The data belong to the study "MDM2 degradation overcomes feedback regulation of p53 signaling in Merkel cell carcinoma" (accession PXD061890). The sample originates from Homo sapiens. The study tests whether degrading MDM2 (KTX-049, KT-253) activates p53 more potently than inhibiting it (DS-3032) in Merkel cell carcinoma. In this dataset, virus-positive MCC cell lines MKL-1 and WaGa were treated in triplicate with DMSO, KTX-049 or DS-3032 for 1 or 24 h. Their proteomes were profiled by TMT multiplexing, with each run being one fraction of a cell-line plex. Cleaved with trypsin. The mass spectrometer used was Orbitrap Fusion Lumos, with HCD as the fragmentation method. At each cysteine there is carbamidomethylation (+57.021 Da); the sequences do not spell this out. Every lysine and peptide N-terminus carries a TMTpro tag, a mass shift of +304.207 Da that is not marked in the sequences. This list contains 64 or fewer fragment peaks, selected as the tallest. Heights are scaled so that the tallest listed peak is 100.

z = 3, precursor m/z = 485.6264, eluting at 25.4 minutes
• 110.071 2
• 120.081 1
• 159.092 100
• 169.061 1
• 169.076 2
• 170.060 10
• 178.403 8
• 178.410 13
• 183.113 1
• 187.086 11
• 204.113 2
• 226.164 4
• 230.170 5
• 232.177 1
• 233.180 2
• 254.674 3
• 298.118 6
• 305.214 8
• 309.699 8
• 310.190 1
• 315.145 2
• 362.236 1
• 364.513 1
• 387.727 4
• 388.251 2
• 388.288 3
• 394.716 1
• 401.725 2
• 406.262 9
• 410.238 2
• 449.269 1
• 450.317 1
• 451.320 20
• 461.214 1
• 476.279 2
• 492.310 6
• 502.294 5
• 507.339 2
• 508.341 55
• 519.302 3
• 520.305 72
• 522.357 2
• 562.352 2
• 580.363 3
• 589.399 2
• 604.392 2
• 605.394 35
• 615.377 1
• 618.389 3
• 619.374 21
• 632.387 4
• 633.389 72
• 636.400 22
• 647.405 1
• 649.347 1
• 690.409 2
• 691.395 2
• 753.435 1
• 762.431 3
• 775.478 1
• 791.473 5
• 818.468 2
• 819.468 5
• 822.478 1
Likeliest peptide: TNLWQGK (very high, 99%)
Modifications: only the fixed ones
Elemental formula: C54[13C]14H109N13[15N]4O17
Bonds covered: 6 of 6
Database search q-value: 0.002
Protein match: Inactive C-alpha-formylglycine-generating enzyme 2 (SUMF2, Q8NBJ7)
Measured neutral mass: 1453.857 Da
Order taken from the database: none
Fragment matches:
• 110.071 2 unassigned
• 120.081 1 unassigned
• 159.092 100 imm. W
• 169.061 1 unassigned
• 169.076 2 unassigned
• 170.060 10 unassigned
• 178.403 8 unassigned
• 178.410 13 unassigned
• 183.113 1 unassigned
• 187.086 11 unassigned
• 204.113 2 unassigned
• 226.164 4 y1^2+
• 230.170 5 unassigned
• 232.177 1 unassigned
• 233.180 2 unassigned
• 254.674 3 y2^2+
• 298.118 6 unassigned
• 305.214 8 intact tag
• 309.699 8 unassigned
• 310.190 1 y3-17^2+
• 315.145 2 int. WQ
• 362.236 1 unassigned
• 364.513 1 unassigned
• 387.727 4 unassigned
• 388.251 2 unassigned
• 388.288 3 unassigned
• 394.716 1 unassigned
• 401.725 2 unassigned
• 406.262 9 b1
• 410.238 2 unassigned
• 449.269 1 unassigned
• 450.317 1 unassigned
• 451.320 20 y1
• 461.214 1 unassigned
• 476.279 2 unassigned
• 492.310 6 a2
• 502.294 5 b2-18
• 507.339 2 unassigned
• 508.341 55 y2
• 519.302 3 unassigned
• 520.305 72 b2
• 522.357 2 unassigned
• 562.352 2 unassigned
• 580.363 3 unassigned
• 589.399 2 unassigned
• 604.392 2 unassigned
• 605.394 35 a3
• 615.377 1 b3-18
• 618.389 3 y3-18
• 619.374 21 y3-17
• 632.387 4 unassigned
• 633.389 72 b3
• 636.400 22 y3
• 647.405 1 unassigned
• 649.347 1 unassigned
• 690.409 2 unassigned
• 691.395 2 unassigned
• 753.435 1 unassigned
• 762.431 3 unassigned
• 775.478 1 unassigned
• 791.473 5 a4
• 818.468 2 unassigned
• 819.468 5 b4
• 822.478 1 y4